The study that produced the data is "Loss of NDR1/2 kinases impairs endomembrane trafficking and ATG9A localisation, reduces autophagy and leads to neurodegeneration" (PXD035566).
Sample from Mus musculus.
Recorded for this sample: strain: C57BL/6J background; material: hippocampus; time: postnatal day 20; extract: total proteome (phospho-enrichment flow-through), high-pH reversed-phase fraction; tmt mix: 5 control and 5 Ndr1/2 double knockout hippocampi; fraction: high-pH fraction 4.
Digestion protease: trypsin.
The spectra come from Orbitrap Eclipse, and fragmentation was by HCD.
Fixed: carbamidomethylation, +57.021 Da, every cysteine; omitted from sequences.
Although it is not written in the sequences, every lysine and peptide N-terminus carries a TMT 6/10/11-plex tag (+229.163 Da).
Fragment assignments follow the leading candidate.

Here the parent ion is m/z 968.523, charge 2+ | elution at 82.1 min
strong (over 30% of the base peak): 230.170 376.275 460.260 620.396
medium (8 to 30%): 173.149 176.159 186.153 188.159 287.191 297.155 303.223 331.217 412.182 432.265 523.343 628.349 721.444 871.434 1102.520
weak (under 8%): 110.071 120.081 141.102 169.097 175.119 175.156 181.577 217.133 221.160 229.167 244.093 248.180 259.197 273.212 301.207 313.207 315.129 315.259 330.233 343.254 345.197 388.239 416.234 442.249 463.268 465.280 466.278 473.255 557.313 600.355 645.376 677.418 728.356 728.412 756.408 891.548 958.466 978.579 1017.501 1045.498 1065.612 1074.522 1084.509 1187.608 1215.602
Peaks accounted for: 376.275: y1; 523.343: y2; 620.396: y3; 721.444: y4; 891.548: y6; 978.579: y7; 1065.612: y8; 331.217: b1; 460.260: b2; 557.313: b3; 628.349: b4; 756.408: b5; 871.434: b6; 958.466: b7; 1045.498: b8; 1102.520: b9; 1215.602: b10; 442.249: b2-H2O; 1084.509: b9-H2O; 303.223: a1; 432.265: a2; 600.355: a4; 728.412: a5; 1017.501: a8; 1074.522: a9; 1187.608: a10; 141.102: int PA-CO; 169.097: int PA; 244.093: int QD; 297.155: int PAQ; 315.129: int AQD; 412.182: int PAQD; 120.081: F immonium; 230.170: cleaved tag
Hits:
1. TEPAQDSSGLTPFK | 0.99
Modified residues: only the fixed ones
Theoretical neutral mass: 1935.0355 Da
Share of listed intensity explained: 77%
Backbone bonds with an ion: 13 of 13
Precursor neutral mass: 1935.031 Da
Order not fixed by the main ion series: none